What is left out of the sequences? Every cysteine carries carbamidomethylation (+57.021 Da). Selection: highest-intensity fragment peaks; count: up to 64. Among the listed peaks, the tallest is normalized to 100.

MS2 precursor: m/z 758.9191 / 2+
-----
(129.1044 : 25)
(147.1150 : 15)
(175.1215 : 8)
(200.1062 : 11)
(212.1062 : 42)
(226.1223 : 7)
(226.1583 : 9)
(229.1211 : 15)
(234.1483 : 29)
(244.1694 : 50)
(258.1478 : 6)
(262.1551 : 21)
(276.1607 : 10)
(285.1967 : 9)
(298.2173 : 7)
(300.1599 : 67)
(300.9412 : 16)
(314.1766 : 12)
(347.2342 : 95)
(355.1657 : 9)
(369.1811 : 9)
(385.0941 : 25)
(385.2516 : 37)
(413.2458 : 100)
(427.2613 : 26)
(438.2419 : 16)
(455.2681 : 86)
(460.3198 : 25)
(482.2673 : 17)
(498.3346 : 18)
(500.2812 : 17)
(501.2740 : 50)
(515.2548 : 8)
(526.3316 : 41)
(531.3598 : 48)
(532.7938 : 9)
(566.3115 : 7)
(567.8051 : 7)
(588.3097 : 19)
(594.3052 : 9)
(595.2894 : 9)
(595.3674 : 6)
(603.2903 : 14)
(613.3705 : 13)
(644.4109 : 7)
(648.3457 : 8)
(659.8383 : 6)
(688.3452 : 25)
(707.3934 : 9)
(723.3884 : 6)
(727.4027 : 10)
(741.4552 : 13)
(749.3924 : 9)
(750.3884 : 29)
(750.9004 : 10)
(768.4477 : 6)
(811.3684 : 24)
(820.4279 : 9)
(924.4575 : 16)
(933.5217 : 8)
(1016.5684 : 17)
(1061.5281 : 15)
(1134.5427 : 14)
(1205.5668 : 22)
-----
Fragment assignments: y1 +K at 147.12 | y2 +E at 276.16 | y4 +PQ at 501.27 | y5 +F at 648.35 | y6 +T at 749.39 | y7 +A at 820.43 | y8 +L at 933.52 | b7 at 768.45 | b9 +TF at 1016.57 | y1-H2O at 129.10 | y2-H2O at 258.15 | b5-H2O at 566.31
Best hit: KAQQQLATFPQEK
Certainty: highly likely
Chemical formula: C67H109N19O21 | Calculated mass: 1515.8045 Da | Precursor error: +12.6 ppm | Explained intensity: 13% | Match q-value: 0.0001 | Precursor neutral mass: 1515.824 Da
Probably co-isolated: AAGIGSHITDEQYR (2+, m/z 759.38): y1 at 175.12 | b3 at 200.11 | b7 at 594.31 | y4 at 595.29 | b8 at 707.39 | y6 at 811.37 | y7 at 924.46 | y10 at 1205.57

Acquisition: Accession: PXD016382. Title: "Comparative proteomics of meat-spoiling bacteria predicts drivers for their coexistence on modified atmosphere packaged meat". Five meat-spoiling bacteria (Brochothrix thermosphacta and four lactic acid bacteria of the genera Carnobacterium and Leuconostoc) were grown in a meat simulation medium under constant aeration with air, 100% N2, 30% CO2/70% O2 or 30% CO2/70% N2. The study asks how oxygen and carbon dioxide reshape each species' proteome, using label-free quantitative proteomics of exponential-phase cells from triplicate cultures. Conditions of this sample: material: bacterial cells; medium: meat simulation medium; time: exponential growth phase. The protein sample was treated with trypsin for digestion. Instrument: Q Exactive HF-X, HCD.